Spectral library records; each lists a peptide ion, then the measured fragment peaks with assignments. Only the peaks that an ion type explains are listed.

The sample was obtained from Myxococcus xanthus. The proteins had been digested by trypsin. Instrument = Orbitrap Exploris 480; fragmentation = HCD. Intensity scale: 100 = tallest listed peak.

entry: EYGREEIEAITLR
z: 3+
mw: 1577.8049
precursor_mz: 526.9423
ms2:
  1077.4963: 7  # b9+
  1059.4774: 11  # b9-H2O+
  1006.4516: 7  # b8+
  988.4281: 24  # b8-H2O+
  877.4147: 12  # b7+
  859.3924: 42  # b7-H2O+
  815.5045: 4  # y7+
  764.3199: 21  # b6+
  746.3111: 100  # b6-H2O+
  725.3903: 10  # y12++
  702.4166: 64  # y6+
  684.4023: 22  # y6-H2O+
  643.8560: 43  # y11++
  617.2671: 25  # b5-H2O+
  573.3736: 85  # y5+
  502.3348: 52  # y4+
  488.2250: 15  # b4-H2O+
  399.2624: 4  # int AITL
  389.2513: 79  # y3+
  373.6563: 8  # b6-H2O++
  288.2039: 13  # y2+
  286.1787: 5  # int AIT
  275.1034: 9  # b2-H2O+
  271.1765: 5  # y2-NH3+
  265.1179: 22  # a2+
  251.6708: 8  # y4++
Confidence: 99%

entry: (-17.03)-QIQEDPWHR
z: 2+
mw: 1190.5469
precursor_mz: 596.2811
ms2:
  967.4343: 12  # y7+
  950.4096: 17  # y7-NH3+
  839.3784: 72  # y6+
  821.3656: 10  # y6-H2O+
  710.3371: 52  # y5+
  694.3102: 7  # b6+
  578.2898: 27  # y4-NH3+
  498.2587: 23  # y3+
  484.2185: 15  # y7++
  475.7110: 61  # y7-NH3++
  475.2166: 37  # y7-H2O++
  420.1923: 7  # y6++
  411.1853: 6  # y6-H2O++
  373.1349: 26  # int QED
  355.6715: 7  # y5++
  355.1241: 20  # int QED-H2O
  353.1815: 100  # b3+
  325.1894: 14  # a3+
  312.1786: 55  # y2+
  298.1589: 71  # y4++
Confidence: 99%

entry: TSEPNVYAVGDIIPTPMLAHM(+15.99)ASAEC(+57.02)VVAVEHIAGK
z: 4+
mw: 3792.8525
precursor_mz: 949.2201
ms2:
  1417.2197: 7  # y27++
  1360.6906: 3  # b13+ iso1
  1359.6816: 3  # b13+
  1341.6700: 3  # b13-H2O+
  1274.6478: 10  # y24++
  1246.5959: 10  # b12+
  1228.5796: 5  # b12-H2O+
  1218.1033: 100  # y23++
  1209.1030: 7  # y23-H2O++
  1186.1003: 16  # y23-CH4SO++
  1182.6224: 5  # y11+
  1169.5769: 4  # y22++
  1133.5148: 16  # b11+
  1119.0548: 15  # y21++
  1022.6074: 3  # y10+
  961.4670: 12  # b9+
  943.4586: 5  # b9-H2O+
  923.5314: 16  # y9+
  913.4454: 5  # y17++ iso1
  912.9478: 3  # y17++
  870.4437: 9  # y33++++ iso2
  870.1949: 7  # y33++++ iso1
  869.9449: 3  # y33++++
  862.3983: 10  # b8+
  850.1069: 4  # y24+++
  844.3892: 5  # b8-H2O+
  824.4650: 19  # y8+
  812.4065: 19  # y23+++
  791.3613: 8  # b7+
  773.3530: 4  # b7-H2O+
  753.4246: 10  # y7+
  746.3683: 9  # y21+++
  654.3583: 9  # y6+
  644.3420: 8  # int PNVYAV
  628.2955: 20  # b6+
  610.2909: 9  # b6-H2O+
  545.2729: 8  # int PNVYA
  529.2319: 4  # b5+
  525.3159: 7  # y5+
  474.2369: 5  # int PNVY
  462.2742: 6  # y9++
  399.2253: 8  # int GDII
  385.2090: 5  # int VGDI
  343.1617: 5  # int AVGD
  311.1714: 16  # int PNV
  300.1183: 7  # b3-H2O+
  286.1402: 15  # int GDI
  275.1713: 5  # y3+
  272.1248: 6  # int VGD
Confidence: 85%
Not ruled out: TSEPNVYAVGDIIPTPM(+15.99)LAHMASAEC(+57.02)VVAVEHIAGK [15%]

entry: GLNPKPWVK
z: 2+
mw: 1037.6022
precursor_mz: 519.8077
ms2:
  892.5079: 13  # b8+
  868.5005: 31  # y7+
  851.4862: 9  # y7-NH3+
  793.4333: 20  # b7+
  754.4600: 100  # y6+
  657.4091: 12  # y5+
  589.3401: 4  # b6-H2O+
  529.3128: 69  # y4+
  491.3026: 4  # y8++
  434.7554: 59  # y7++
  426.2413: 25  # y7-NH3++
  377.7342: 34  # y6++
  285.1566: 20  # b3+
Confidence: 99%